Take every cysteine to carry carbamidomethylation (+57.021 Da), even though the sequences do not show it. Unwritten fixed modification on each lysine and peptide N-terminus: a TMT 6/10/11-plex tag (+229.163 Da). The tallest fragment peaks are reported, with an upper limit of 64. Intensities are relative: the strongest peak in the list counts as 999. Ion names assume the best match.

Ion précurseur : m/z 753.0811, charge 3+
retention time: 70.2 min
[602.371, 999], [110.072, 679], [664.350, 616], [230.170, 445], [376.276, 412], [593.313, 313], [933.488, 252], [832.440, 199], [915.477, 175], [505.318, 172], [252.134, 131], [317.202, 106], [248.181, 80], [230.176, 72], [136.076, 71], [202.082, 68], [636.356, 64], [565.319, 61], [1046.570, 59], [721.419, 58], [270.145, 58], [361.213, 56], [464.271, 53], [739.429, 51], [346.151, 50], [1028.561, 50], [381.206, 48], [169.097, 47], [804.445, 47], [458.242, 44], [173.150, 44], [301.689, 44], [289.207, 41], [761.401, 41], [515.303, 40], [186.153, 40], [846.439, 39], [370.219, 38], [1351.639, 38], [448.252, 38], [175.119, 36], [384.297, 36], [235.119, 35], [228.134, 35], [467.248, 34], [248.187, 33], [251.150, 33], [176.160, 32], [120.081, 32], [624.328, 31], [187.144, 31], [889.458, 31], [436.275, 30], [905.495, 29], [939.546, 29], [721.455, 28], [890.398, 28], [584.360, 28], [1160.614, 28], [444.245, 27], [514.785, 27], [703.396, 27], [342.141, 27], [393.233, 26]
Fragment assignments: 602.37 [y3]; 110.07 [immonium H]; 664.35 [b4]; 230.17 [tag ion]; 376.28 [y1]; 593.31 [b3]; 933.49 [b7]; 832.44 [b6]; 915.48 [b7-H2O]; 505.32 [y2]; 252.13 [PAT-H2O internal]; 317.20 [b1]; 202.08 [NS internal]; 636.36 [a4]; 565.32 [a3]; 1046.57 [b8]; 721.42 [y4-H2O]; 270.15 [PAT internal]; 361.21 [y4-H2O²⁺]; 464.27 [b2]; 739.43 [y4]; 1028.56 [b8-H2O]; 169.10 [AP internal]; 804.45 [a6]; 301.69 [y3²⁺]; 289.21 [a1]; 761.40 [b5]; 370.22 [y4²⁺]; 235.12 [HP internal]; 228.13 [IN internal]; 251.15 [LH internal]; 120.08 [immonium F]; 436.28 [a2]; 905.50 [a7]; 939.55 [y6]; 584.36 [y3-H2O]; 1160.61 [b9]
Ranked matches:
1. SFEAPATINSASLHPEK	99%
Modified residues: only the fixed ones | Monoisotopic mass: 2256.2156 Da | Bonds covered: 14 of 16 | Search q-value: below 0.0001 | Source protein: Serine-threonine kinase receptor-associated protein (STRAP, Q9Y3F4) | Protein positions: 219-235 | Taxon: Homo sapiens | Order taken from the database: S10-A11, S12-L13

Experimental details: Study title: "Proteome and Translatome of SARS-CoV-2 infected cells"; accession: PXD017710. Derived from Homo sapiens. Sample conditions: run type: fraction series; material: cells; fraction: 6. The proteins underwent trypsin digestion. The instrument was Q Exactive HF, and the fragmentation method was HCD.